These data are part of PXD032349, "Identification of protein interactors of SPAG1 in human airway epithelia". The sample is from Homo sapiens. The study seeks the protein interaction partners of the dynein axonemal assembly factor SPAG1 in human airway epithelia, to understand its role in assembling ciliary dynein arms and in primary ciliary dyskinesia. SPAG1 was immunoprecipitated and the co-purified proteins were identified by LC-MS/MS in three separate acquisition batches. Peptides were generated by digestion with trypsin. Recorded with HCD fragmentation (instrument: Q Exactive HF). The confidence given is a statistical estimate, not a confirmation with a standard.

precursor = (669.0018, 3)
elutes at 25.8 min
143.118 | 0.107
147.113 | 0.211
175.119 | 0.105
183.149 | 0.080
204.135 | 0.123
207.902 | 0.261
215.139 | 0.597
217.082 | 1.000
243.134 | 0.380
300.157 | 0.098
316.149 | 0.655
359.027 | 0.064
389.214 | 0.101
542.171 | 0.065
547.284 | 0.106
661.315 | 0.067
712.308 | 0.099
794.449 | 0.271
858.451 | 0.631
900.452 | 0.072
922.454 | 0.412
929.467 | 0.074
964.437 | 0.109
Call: LEGELEELKAQM(+15.99)ASAGQGK
Reliability: probable
Modified residues: oxidation on M12; Monoisotopic mass: 2003.9834 Da; Error: +0.1 ppm; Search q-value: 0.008; Species: Homo sapiens; Precursor neutral mass: 2003.984 Da; Stretches of unproven order: L1-E2, E4-A13, S14-A15, G16-Q17
Peak annotations:
143.118 | 0.107 ?
147.113 | 0.211 y1
175.119 | 0.105 ?
183.149 | 0.080 ?
204.135 | 0.123 y2
207.902 | 0.261 ?
215.139 | 0.597 a2
217.082 | 1.000 ?
243.134 | 0.380 b2
300.157 | 0.098 b3
316.149 | 0.655 ?
359.027 | 0.064 ?
389.214 | 0.101 y4
542.171 | 0.065 ?
547.284 | 0.106 y6
661.315 | 0.067 ?
712.308 | 0.099 ?
794.449 | 0.271 ?
858.451 | 0.631 ?
900.452 | 0.072 y10-CH4SO
922.454 | 0.412 ?
929.467 | 0.074 ?
964.437 | 0.109 ?